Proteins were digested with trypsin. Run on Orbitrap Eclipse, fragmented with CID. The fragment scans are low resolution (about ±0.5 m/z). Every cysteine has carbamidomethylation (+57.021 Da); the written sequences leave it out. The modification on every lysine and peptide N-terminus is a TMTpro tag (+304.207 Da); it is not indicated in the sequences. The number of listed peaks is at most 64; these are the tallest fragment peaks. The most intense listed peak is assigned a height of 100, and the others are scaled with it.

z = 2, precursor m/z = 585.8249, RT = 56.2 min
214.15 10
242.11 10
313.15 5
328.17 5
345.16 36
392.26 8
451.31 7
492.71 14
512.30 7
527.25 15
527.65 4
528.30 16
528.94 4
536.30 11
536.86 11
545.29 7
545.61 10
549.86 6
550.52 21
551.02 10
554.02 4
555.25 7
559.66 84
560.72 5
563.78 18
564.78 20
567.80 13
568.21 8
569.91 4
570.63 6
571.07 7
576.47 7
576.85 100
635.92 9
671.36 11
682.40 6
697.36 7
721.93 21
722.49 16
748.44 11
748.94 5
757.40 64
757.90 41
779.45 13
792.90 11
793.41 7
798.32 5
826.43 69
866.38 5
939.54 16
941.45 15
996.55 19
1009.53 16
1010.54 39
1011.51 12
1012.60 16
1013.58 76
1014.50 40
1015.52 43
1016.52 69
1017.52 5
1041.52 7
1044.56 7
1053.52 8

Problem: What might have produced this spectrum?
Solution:
- SGFTEIGR (good)
- ASYAELGR (speculative)

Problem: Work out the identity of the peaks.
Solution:
m/z 576.85: p-H2O^2+
m/z 826.43: b5
m/z 345.16: y3
m/z 996.55: b7
m/z 939.54: b6
m/z 722.49: y6
m/z 779.45: y7
m/z 214.15: y2-H2O
m/z 392.26: b1
m/z 568.21: a3
m/z 697.36: b4
m/z 328.17: y3-NH3

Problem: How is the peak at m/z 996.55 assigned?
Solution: That peak, m/z 996.55, is b7: the first 7 residues (SGFTEIG), charge 1+.

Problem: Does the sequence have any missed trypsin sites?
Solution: No missed cleavages.

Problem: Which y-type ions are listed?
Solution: y3, y6 and y7.